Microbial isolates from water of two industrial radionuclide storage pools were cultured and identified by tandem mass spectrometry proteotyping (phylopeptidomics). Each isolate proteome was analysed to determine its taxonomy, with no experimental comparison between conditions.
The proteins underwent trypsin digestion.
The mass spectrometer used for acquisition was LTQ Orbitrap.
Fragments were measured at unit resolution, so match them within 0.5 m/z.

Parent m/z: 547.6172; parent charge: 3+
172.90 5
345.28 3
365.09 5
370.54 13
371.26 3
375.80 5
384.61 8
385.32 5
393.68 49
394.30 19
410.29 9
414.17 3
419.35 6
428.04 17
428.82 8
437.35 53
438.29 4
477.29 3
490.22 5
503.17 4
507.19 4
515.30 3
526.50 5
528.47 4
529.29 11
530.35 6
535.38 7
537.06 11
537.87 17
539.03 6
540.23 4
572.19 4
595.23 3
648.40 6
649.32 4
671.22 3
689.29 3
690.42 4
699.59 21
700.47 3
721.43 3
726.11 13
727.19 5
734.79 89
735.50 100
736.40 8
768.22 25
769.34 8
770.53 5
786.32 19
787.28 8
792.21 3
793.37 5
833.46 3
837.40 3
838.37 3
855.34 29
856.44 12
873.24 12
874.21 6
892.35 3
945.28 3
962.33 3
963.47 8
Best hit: TAAGRDPVSPWGTPTK, 99%
Modifications: none; Molecular formula: C72H113N21O23; Theoretical neutral mass: 1639.8318 Da; Error: -1.2 ppm
Annotated peaks:
m/z 172.90: b2
m/z 393.68: y7^2+
m/z 437.35: y8^2+
m/z 503.17: y5
m/z 535.38: y10^2+
m/z 572.19: b6
m/z 689.29: y6
m/z 699.59: y13^2+
m/z 726.11: y14-18^2+ or y14-17^2+
m/z 734.79: y14^2+
m/z 768.22: b8
m/z 786.32: y7
m/z 787.28: y7 isotope
m/z 855.34: b9
m/z 856.44: b9 isotope
m/z 873.24: y8
m/z 874.21: y8 isotope